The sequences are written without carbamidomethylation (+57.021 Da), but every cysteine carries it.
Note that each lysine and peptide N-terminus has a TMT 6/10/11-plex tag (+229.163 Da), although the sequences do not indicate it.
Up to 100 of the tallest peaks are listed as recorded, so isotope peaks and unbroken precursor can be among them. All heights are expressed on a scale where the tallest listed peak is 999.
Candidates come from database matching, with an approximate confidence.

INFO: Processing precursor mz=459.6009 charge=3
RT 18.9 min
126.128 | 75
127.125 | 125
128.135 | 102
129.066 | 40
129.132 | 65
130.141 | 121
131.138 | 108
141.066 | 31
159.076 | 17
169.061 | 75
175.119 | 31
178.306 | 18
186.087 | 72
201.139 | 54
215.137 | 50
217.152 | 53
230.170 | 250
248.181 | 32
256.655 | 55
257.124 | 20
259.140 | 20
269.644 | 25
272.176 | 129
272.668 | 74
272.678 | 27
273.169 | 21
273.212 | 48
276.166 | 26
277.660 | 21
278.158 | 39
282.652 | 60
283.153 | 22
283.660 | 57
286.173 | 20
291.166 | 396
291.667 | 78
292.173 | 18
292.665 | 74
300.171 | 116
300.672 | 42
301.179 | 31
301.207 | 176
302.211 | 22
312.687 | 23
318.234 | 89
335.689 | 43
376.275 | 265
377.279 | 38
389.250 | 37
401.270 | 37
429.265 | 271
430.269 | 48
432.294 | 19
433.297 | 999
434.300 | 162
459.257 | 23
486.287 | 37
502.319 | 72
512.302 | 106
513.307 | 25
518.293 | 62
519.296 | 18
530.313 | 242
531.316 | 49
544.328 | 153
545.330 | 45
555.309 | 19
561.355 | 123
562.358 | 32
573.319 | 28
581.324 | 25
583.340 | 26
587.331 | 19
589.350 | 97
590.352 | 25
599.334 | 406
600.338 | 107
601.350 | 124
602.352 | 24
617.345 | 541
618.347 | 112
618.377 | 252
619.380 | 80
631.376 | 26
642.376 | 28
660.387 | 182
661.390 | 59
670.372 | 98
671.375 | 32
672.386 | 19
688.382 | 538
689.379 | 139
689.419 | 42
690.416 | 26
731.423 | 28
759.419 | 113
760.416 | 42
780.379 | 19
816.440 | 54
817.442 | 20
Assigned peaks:
- y1, 376.275
- y2, 433.297
- y2 2+, 217.152
- y3, 561.355
- y4, 618.377
- y5, 689.419
- b1, 301.207
- b2, 429.265
- b3, 530.313
- b4, 617.345
- b5, 688.382
- b6, 759.419
- b7, 816.440
- y3-NH3, 544.328
- y3-NH3 2+, 272.668
- y4-NH3, 601.350
- y4-NH3 2+, 301.179
- b3-H2O, 512.302
- b4-H2O, 599.334
- b5-H2O, 670.372
- a1, 273.212
- a2, 401.270
- a3, 502.319
- a4, 589.350
- a5, 660.387
- a6, 731.423
- internal AG, 129.066
- internal SA-H2O, 141.066
- internal SA, 159.076
- internal GQ, 186.087
- internal AGQ, 257.124
- whole tag, 230.170
- reporter, 126.128
- reporter, 127.125
- reporter, 128.135
- reporter, 129.132
- reporter, 130.141
- reporter, 131.138
- y3-NH3 2+ M+1, 273.169
- b1 M+1, 302.211
- y1 M+1, 377.279
- b2 M+1, 430.269
- y2 M+1, 434.300
- b3-H2O M+1, 513.307
- b3 M+1, 531.316
- y3-NH3 M+1, 545.330
- y3 M+1, 562.358
- a4 M+1, 590.352
- b4-H2O M+1, 600.338
- y4-NH3 M+1, 602.352
- b4 M+1, 618.347
- y4 M+1, 619.380
- a5 M+1, 661.390
- b5-H2O M+1, 671.375
- y5 M+1, 690.416
- b6 M+1, 760.416
- b7 M+1, 817.442
First choice: AQTSAAGQGK - 99%
Modified residues: only the fixed ones
Calculated mass: 1375.7825 Da
Mass error: -1.2 ppm
Share of listed intensity explained: 76%
Backbone bonds with an ion: 9 of 9
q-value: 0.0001
Order not shown by the fragments: none

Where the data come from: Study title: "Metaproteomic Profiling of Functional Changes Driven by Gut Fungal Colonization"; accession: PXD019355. The biological material was derived from Mus musculus. Gnotobiotic mice were colonized with a bacterial consortium, a fungal consortium, both, or kept germ-free to study how gut fungi change the host proteome. Jejunal tissue was analysed with TMT 6-plex labelling, with several samples mixed in each run. The sample: material: jejunal tissue. The peptides come from proteins digested with trypsin. Instrument: Orbitrap Fusion Lumos (fragmentation by HCD).